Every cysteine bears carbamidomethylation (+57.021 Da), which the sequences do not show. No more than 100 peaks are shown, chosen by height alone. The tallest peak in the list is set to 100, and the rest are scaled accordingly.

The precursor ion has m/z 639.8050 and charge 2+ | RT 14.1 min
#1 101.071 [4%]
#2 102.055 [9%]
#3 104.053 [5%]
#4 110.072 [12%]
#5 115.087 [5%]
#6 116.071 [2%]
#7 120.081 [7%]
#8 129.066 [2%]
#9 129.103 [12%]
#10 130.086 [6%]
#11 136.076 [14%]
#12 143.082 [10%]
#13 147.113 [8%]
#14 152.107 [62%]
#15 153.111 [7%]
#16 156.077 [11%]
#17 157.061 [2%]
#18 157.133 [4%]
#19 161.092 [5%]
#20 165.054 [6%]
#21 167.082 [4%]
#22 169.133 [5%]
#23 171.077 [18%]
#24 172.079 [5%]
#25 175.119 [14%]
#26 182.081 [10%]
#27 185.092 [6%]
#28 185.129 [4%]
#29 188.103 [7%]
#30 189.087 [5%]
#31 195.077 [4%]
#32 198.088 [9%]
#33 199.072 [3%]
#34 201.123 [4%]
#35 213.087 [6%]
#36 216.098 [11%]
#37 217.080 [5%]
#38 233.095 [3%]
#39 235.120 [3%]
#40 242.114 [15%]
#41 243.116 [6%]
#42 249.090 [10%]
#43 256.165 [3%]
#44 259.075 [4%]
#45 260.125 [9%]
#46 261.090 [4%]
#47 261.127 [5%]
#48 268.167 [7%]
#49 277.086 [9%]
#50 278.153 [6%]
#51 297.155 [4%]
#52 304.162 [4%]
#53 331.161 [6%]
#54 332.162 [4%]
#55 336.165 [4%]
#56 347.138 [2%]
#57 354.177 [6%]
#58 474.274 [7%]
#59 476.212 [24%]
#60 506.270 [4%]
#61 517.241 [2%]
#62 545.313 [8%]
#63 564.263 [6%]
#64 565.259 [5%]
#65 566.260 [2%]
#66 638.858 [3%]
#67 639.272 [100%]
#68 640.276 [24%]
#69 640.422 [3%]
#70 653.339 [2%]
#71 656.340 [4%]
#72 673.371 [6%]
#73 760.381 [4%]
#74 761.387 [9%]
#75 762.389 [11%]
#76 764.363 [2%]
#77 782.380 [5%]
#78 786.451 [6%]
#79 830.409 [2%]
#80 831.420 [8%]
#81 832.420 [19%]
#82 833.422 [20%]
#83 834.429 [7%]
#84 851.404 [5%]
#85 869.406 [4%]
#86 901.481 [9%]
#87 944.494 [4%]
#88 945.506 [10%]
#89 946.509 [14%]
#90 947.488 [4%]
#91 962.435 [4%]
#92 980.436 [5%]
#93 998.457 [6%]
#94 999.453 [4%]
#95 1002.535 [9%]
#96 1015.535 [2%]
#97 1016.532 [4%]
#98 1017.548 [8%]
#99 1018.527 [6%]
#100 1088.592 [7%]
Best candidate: M(+15.99)ETDLQAK(+68.03)MK
Estimated probability: 90%
Mods: oxidation on M1 and crotonylation on K8 | Elemental formula: C53H91N13O19S2 | Precursor error: -3.2 ppm | Explained intensity: 16% | Bonds covered: 8 of 9 | Protein match: Chaperone protein Skp (skp, P0AEU9) | Neutral mass: 1277.595 Da | Residues the ladder does not order: M1-E2
Peak labels: 101.071 = imm(Q), 102.055 = imm(E), 104.053 = imm(M), 129.103 = y1-H2O+, 130.086 = y1-NH3+, 147.113 = y1+, 213.087 = b2-CH4SO+, 249.090 = a2+, 259.075 = b2-H2O+, 277.086 = b2+, 278.153 = y2+, 474.274 = y3+, 545.313 = y4+, 656.340 = y5-NH3+, 673.371 = y5+, 786.451 = y6+, 901.481 = y7+, 1002.535 = y8+

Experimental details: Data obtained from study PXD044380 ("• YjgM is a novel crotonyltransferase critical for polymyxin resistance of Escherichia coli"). Sampled organism(s): Escherichia coli. Sample conditions: material: whole-cell protein; genotype: wild type; extract: crotonyl-lysine peptide enrichment. The digestion used trypsin. Which instrument and fragmentation? Q Exactive and HCD.